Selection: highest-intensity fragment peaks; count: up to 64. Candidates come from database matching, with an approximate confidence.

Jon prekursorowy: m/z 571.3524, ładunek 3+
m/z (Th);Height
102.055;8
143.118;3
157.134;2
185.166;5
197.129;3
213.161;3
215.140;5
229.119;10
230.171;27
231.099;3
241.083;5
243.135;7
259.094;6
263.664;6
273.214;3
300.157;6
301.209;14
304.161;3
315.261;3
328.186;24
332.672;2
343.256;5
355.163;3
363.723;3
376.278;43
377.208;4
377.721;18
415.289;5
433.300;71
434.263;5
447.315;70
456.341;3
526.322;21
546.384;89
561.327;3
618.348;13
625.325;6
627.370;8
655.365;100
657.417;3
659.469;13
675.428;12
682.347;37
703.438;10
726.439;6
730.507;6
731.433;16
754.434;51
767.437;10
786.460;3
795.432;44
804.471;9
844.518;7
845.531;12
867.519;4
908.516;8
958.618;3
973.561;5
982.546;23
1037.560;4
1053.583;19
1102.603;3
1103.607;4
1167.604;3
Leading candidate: (+229.16)-APQEVIDAIVAK(+229.16)
Conf.: 99%
Close rivals: n/a
Modified residues: a TMT 6/10/11-plex tag on the N-terminus and a TMT 6/10/11-plex tag on K12 | Molecular formula: C72[13C]8H136N16[15N]2O22 | Mass error: +4.0 ppm | Explained intensity: 61% | Bond coverage: 10 of 11 | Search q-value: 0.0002 | Species: Desulfitobacterium hafniense | Measured neutral mass: 1711.035 Da
Fragment assignments: 655.365 (b4) | 546.384 (y3) | 447.315 (y2) | 754.434 (b5) | 376.278 (y1) | 230.171 (cleaved tag) | 328.186 (int VID) | 982.546 (b7) | 526.322 (b3) | 1053.583 (b8) | 301.209 (b1) | 659.469 (y4) | 845.531 (y6) | 229.119 (int EV) | 102.055 (Imm-E) | 627.370 (a4) | 300.157 (int IDA) | 730.507 (y5) | 726.439 (a5) | 185.166 (int VI-CO) | 867.519 (b6) | 355.163 (int PQE) | 958.618 (y7) | 213.161 (int VI) | 273.214 (a1)
Likely also present: (+229.16)-M(+15.99)FTGIIEELGK(+229.16), charge 3, m/z 571.33; its peaks: 433.300 (y2) | 625.325 (b3) | 675.428 (y4) | 682.347 (b4) | 795.432 (b5) | 804.471 (y5) | 908.516 (b6) | 1037.560 (b7)

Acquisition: Sample organism: Desulfitobacterium hafniense DCB-2. Sample conditions: strain: DCB-2; material: cells; extract: OFF-Gel peptide fraction; fraction: 02. Proteolysis was carried out with trypsin. Fragment spectra were generated by HCD and measured on Orbitrap Fusion Lumos.